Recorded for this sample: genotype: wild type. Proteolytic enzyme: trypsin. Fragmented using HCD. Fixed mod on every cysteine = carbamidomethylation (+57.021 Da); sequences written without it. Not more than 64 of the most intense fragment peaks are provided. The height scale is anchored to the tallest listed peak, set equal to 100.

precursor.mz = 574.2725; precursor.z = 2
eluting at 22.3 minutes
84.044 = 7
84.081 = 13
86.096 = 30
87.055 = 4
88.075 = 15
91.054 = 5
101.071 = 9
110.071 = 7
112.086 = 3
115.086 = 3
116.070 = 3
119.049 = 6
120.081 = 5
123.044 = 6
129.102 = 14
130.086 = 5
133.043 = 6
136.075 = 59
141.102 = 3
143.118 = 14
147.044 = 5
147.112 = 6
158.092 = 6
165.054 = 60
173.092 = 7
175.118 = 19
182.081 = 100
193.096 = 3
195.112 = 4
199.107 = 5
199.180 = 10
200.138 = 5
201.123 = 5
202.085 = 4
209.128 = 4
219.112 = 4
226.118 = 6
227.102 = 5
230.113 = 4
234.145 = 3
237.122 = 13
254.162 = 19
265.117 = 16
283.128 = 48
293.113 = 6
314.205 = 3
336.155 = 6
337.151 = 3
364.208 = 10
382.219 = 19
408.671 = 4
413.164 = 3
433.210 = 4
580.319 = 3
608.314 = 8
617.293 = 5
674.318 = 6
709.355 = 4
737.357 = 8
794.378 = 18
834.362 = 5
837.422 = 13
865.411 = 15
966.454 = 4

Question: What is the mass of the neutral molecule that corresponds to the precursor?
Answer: With 1.00728 as the proton mass, (m/z − 1.00728) × 2 = 1146.530 Da.

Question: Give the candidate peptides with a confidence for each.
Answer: RPQPEEGATY
Match probability: 0.99

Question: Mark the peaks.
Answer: E-H2O immonium at 84.044; Q immonium at 101.071; R-NH3 immonium at 112.086; Y immonium at 136.075; int. AT at 173.092; y1 at 182.081; int. PE-CO at 199.107; int. PQ at 226.118; int. PE at 227.102; int. GAT at 230.113; b2 at 254.162; y2-H2O at 265.117; y2 at 283.128; y3-H2O at 336.155; b3-H2O at 364.208; b3 at 382.219; int. PEEG at 413.164; b8²⁺ at 433.210; a5 at 580.319; b5 at 608.314; b6 at 737.357; b7 at 794.378; a8 at 837.422; b8 at 865.411; b9 at 966.454

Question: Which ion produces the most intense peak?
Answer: mz=182.081; ion=y1; description=the last residue (Y), charge 1+

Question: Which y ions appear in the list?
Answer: y1 and y2.

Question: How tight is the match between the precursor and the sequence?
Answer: The m/z calculates to 574.2726, so the error is -0.1 ppm.

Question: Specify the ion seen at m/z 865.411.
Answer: m/z 865.411 is labelled b8, which refers to the first 8 residues (RPQPEEGA), charge 1+.